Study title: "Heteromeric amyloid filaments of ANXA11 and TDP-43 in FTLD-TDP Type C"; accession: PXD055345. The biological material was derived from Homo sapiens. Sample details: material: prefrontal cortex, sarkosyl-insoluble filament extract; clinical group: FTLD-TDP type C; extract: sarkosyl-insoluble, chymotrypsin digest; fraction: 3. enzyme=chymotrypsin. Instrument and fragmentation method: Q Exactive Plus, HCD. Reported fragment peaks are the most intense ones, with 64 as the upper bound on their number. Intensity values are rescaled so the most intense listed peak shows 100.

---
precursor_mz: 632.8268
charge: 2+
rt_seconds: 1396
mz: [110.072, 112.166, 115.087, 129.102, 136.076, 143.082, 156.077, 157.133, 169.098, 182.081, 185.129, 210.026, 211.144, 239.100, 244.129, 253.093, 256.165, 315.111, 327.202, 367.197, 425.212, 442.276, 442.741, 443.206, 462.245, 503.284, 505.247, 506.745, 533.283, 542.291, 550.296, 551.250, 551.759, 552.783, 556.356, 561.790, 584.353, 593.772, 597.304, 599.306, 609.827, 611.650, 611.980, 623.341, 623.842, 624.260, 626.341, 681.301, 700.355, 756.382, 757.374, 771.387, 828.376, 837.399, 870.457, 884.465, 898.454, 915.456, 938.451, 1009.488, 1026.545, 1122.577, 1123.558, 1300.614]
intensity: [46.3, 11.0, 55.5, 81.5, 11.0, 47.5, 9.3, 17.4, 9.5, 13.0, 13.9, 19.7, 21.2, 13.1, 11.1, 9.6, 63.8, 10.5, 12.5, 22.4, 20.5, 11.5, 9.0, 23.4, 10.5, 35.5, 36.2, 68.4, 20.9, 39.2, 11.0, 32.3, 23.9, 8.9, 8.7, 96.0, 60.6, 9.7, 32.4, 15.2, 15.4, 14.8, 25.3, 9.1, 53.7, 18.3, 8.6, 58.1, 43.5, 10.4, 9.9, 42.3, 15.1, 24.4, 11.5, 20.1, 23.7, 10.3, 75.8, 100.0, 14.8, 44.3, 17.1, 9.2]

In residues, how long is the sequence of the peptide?
It contains 12 residues.

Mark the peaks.
- y1, 182.081
- y2, 239.100
- y3, 367.197
- y6, 681.301
- y7, 837.399
- y8, 938.451
- y9, 1009.488
- y9^2, 505.247
- y10, 1122.577
- y10^2, 561.790
- y11^2, 597.304
- b2, 143.082
- b3, 256.165
- b4, 327.202
- b6, 584.353
- b9, 898.454
- b10, 1026.545
- b11^2, 542.291
- y10-18^2, 552.783
- b11-18^2, 533.283
- a2, 115.087
- a6, 556.356
- a9, 870.457
- internal AL-28, 157.133
- internal AL, 185.129
- internal PGC[+57.0215], 315.111
- internal LATR, 442.276
- internal PGC[+57.0215]K, 443.206
- immonium Y, 136.076

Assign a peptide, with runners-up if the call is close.
AALATRPGC[+57.0215]KGY
Confidence in the match: 99%

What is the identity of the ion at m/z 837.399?
Ion y7 is the peak at m/z 837.399: the last 7 residues (RPGCKGY), charge 1+.

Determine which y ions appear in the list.
y1, y2, y3, y6, y7, y8, y9, y10 and y11.

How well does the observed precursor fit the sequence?
The m/z should be 632.8270 in theory, so the error is -0.3 ppm.

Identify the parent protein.
Probable D-lactate dehydrogenase, mitochondrial (LDHD, Q86WU2), residues 376 to 387.